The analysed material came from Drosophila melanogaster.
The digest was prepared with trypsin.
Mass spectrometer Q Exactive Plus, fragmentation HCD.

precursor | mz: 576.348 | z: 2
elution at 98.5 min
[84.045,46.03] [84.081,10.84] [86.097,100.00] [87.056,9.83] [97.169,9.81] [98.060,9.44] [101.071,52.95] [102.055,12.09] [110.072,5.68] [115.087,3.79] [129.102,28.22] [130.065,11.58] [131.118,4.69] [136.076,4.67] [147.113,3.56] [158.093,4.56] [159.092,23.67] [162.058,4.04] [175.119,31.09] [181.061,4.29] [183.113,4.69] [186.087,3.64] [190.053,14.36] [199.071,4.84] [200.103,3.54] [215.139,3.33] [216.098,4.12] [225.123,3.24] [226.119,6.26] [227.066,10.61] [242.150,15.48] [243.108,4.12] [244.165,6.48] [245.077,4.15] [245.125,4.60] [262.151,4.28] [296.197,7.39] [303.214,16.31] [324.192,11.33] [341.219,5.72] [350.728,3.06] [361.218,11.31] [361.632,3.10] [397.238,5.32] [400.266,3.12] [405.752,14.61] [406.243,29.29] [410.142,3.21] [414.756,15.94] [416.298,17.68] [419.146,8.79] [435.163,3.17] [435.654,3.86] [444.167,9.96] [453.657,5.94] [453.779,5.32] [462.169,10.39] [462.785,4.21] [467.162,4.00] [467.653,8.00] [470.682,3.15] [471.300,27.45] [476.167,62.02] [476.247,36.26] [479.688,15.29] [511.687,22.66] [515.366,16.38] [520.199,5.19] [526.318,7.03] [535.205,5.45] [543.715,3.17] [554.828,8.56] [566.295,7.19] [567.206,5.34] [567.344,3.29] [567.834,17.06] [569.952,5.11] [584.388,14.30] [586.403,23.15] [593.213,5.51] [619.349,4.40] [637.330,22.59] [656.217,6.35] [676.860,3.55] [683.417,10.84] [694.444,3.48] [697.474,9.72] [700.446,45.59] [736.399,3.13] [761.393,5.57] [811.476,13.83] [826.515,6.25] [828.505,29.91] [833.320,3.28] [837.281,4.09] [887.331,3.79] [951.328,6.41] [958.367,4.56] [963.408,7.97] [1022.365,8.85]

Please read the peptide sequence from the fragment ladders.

The precursor ion at m/z 576.348 carries charge 2+, so its neutral mass is 1150.681 Da.

y ions read from the C-terminal end; the starting point is water plus a proton (19.018):
y1 175.119: +156.101 = R
y2 303.214: +128.095 = K
y3 416.298: +113.084 = L/I
y4 515.366: +99.068 = V
y5 586.403: +71.037 = A
y6 700.446: +114.043 = N
y7 828.505: +128.059 = Q
Remaining mass between the last y ion and MH+: 323.18 = a stretch that the mass alone does not identify

Starting from a proton (1.007), the b series reads from the N-terminus:
b? 324.192: +323.185 = a stretch that the mass alone does not identify
b? 566.295: +242.103 = a gap, perhaps N + Q
b? 637.330: +71.035 = A
b? 736.399: +99.069 = V
The gap from the last b ion to the whole peptide (MH+, less water) is 397.28, which corresponds to a stretch that the mass alone does not identify

Combined: (323.185 Da)QNAVLKR. These steps give only the mass of each gap. Each L may be isoleucine.

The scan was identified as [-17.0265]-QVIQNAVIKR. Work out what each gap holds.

323.185 Da is [-17.0265]-QVI, whose residues add up to 323.185.
Calculated mass 1150.682 Da; observed 1150.681 Da.

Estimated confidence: secure
Fragment assignments:
84.05	a1
84.08	imm. K-NH3
86.10	imm. L/I
87.06	imm. N
101.07	imm. Q
158.09	y1-NH3
175.12	y1
183.11	a2
186.09	internal NA
242.15	internal IQ
243.11	internal QN
296.20	a3
303.21	y2
324.19	b3
341.22	internal VIQ
350.73	y6 2+
406.24	y7-NH3 2+
414.76	y7 2+
416.30	y3
462.79	y8-NH3 2+
471.30	y8 2+
515.37	y4
566.30	b5
567.34	prec-H2O 2+
567.83	prec-NH3 2+
586.40	y5
637.33	b6
683.42	y6-NH3
700.45	y6
736.40	b7
811.48	y7-NH3
828.51	y7
Another precursor seems to contribute: LKTDDEM[+15.9949]NWVDVSR (3+, m/z 575.27): y2 262.15, y3 361.22, y4 476.25, y6 761.39, b8 963.41